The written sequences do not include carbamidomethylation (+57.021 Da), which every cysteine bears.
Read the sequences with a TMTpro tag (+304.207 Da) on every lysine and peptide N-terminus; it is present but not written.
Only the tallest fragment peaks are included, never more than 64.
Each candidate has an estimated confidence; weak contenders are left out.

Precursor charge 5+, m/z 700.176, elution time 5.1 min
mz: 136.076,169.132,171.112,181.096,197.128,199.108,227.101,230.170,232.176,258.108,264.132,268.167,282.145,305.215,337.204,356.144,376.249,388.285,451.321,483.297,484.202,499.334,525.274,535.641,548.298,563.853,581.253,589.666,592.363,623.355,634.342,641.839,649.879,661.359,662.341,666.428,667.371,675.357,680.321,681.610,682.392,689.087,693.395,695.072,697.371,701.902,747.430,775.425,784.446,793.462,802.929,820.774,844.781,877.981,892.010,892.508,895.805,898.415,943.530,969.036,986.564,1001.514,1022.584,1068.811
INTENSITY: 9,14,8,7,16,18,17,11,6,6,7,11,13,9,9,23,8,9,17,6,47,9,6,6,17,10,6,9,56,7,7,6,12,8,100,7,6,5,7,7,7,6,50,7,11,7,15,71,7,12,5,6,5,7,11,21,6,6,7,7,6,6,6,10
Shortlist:
1. AGDNIPEEQPVASTPTTVSDGENKK	secure
Elemental formula: C131[13C]21H249N33[15N]6O53
Calculated monoisotopic mass: 3495.8515 Da
Share of listed intensity explained: 71%
Cleavages seen: 14 of 24
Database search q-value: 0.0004
Source protein: Thioredoxin-related transmembrane protein 2 (TMX2, Q9Y320)
Species: Homo sapiens
Neutral mass: 3495.844 Da
Order taken from the database: G2-D3, P6-E7, E8-A12, S13-T14, P15-T16, T17-V18, N23-K24
Peak assignments: 662.341 b4, 775.425 b5, 592.363 y5++, 693.395 y7++, 484.202 internal PEEQ, 356.144 internal PEE, 892.508 y11++, 199.108 internal TP, 548.298 b3, 451.321 y1, 227.101 internal PE, 197.128 internal PV, 747.430 a5, 169.132 internal PV-CO, 793.462 y9++, 649.879 y6++, 268.167 internal PVA, 563.853 y4++, 499.334 y3++, 305.215 tag ion, 171.112 internal VA, 376.249 b1, 784.446 y9-H2O++, 634.342 a4, 181.096 internal TP-H2O, 680.321 internal PEEQPV, 986.564 y13++, 1001.514 b7, 258.108 internal EQ, 581.253 internal PEEQP

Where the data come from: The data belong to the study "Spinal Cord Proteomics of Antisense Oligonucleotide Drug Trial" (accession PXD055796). This one is from Homo sapiens. Sample conditions: run type: fraction series; material: spinal cord tissue; extract: high-pH reversed-phase peptide fraction; fraction: 57. The sample was digested using trypsin. MS2 spectra: HCD, acquired on Orbitrap Astral.